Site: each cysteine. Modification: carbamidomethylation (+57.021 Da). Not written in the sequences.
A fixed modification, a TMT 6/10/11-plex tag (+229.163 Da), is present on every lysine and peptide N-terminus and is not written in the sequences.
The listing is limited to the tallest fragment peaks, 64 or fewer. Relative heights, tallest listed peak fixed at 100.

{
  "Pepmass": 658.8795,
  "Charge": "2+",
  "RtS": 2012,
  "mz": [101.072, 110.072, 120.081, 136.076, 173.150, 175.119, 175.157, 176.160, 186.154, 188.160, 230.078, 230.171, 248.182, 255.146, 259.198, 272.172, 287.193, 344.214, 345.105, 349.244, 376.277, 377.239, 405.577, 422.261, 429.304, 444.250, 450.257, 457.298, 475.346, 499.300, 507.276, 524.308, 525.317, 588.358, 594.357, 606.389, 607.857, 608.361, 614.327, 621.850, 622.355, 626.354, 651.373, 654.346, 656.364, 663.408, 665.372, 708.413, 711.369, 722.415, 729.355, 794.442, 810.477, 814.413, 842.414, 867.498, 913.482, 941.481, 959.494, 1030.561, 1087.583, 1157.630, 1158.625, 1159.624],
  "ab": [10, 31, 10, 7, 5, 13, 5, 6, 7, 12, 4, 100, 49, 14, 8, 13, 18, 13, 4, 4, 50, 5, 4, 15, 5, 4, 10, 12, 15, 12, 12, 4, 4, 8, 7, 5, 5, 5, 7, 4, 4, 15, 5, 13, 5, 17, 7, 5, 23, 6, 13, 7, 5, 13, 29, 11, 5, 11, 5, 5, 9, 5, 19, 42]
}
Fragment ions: [(120.08, "imm F"), (136.08, "imm Y"), (230.17, "cleaved tag"), (259.20, "a1"), (287.19, "b1"), (376.28, "y1"), (422.26, "a2"), (450.26, "b2"), (475.35, "y2"), (507.28, "b3"), (606.39, "y3"), (626.35, "a4"), (654.35, "b4"), (663.41, "y4"), (711.37, "b5"), (810.48, "y5"), (814.41, "a6"), (842.41, "b6"), (867.50, "y6"), (913.48, "a7"), (941.48, "b7"), (1030.56, "y7")]
Top candidate: GYGFGMVK, probability 0.99
PTMs: only the fixed ones; Formula: C56[13C]8H99N11[15N]2O14S; Matched intensity: 49%; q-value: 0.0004; Protein: Non-selective voltage-gated ion channel VDAC3 (VDAC3, Q9Y277); Position in protein: 21-28; Observed mass: 1315.744 Da

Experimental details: Sample: Homo sapiens. Conditions of this sample: run type: fraction series; material: synovial tissue; mixed groups: rheumatoid arthritis pools and osteoarthritis pools; extract: high pH reversed-phase peptide fraction. Protein cleavage by trypsin. Instrument and fragmentation method: Q Exactive, HCD.